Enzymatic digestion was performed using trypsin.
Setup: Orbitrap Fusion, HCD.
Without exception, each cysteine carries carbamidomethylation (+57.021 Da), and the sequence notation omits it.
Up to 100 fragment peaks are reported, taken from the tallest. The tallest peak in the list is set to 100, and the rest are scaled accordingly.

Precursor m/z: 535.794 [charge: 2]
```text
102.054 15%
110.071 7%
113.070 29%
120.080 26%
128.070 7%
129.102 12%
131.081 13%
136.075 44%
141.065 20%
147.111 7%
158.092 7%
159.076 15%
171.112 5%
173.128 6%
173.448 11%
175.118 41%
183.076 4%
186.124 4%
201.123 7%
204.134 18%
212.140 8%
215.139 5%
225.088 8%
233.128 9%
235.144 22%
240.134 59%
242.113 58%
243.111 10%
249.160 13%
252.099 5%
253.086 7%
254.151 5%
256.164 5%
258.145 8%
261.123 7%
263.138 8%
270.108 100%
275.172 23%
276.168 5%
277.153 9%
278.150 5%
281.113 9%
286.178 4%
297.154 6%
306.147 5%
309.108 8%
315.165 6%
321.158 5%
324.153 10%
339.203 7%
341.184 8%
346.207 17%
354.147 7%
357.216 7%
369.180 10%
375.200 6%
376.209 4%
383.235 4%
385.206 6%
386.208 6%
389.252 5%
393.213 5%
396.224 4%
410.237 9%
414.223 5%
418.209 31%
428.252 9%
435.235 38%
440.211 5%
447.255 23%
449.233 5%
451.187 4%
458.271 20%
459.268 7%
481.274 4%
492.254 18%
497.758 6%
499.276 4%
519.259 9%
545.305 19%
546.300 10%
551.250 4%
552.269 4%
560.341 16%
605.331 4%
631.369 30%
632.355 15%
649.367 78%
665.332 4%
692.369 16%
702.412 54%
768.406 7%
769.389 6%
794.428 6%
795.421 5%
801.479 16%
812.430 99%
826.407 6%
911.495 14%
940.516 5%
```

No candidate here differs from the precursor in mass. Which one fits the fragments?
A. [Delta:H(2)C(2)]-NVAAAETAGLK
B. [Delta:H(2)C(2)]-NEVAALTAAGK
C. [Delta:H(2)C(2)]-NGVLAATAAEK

Answer B: [Delta:H(2)C(2)]-NEVAALTAAGK.

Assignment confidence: probable, 85%
Fragment matches:
m/z 147.111: y1
m/z 204.134: y2
m/z 275.172: y3
m/z 346.207: y4
m/z 447.255: y5
m/z 560.341: y6
m/z 631.369: y7
m/z 702.412: y8
m/z 801.479: y9
m/z 141.065: b1
m/z 270.108: b2
m/z 369.180: b3
m/z 440.211: b4
m/z 129.102: y1-H2O
m/z 186.124: y2-H2O
m/z 258.145: y3-NH3
m/z 252.099: b2-H2O
m/z 253.086: b2-NH3
m/z 113.070: a1
m/z 242.113: a2
m/z 341.184: a3
m/z 256.164: internal-AAL
m/z 102.054: imm E